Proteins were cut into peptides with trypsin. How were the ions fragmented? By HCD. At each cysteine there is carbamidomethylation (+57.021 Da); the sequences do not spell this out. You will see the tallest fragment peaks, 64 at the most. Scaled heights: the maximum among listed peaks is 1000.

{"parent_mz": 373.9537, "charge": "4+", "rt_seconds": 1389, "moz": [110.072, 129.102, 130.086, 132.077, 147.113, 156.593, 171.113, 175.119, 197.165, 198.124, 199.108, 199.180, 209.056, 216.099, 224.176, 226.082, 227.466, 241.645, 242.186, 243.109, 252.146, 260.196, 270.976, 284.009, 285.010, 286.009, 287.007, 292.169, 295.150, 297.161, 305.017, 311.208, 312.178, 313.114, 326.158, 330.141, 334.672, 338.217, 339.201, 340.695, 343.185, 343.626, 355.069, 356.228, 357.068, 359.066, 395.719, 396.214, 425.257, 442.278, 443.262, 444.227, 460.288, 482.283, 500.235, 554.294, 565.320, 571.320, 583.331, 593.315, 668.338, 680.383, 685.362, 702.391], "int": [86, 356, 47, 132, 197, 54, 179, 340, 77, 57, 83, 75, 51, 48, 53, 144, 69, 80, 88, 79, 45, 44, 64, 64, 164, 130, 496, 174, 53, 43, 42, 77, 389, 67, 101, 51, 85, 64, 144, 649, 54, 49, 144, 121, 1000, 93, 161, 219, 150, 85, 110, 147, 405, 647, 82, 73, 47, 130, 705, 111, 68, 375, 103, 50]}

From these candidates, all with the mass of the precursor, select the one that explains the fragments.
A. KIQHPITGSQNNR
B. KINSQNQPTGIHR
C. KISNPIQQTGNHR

Candidate B.

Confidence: very strong
Fragment ions:
110.072,imm H
156.593,y2++
171.113,GI internal
175.119,y1
199.108,PT internal
216.099,SQ internal
224.176,b2-H2O
227.466,y6+++
241.645,y4++
242.186,b2
243.109,QN internal
292.169,y5++
295.150,y2-NH3
312.178,y2
330.141,NSQ internal
334.672,b6-NH3++
338.217,b3-H2O
339.201,b3-NH3
340.695,y6++
343.185,b6++
356.228,b3
395.719,y7-H2O++
396.214,y7-NH3++
425.257,y3
443.262,b4
482.283,y4
554.294,b5-NH3
565.320,y5-H2O
571.320,b5
583.331,y5
668.338,b6-NH3
680.383,y6
685.362,b6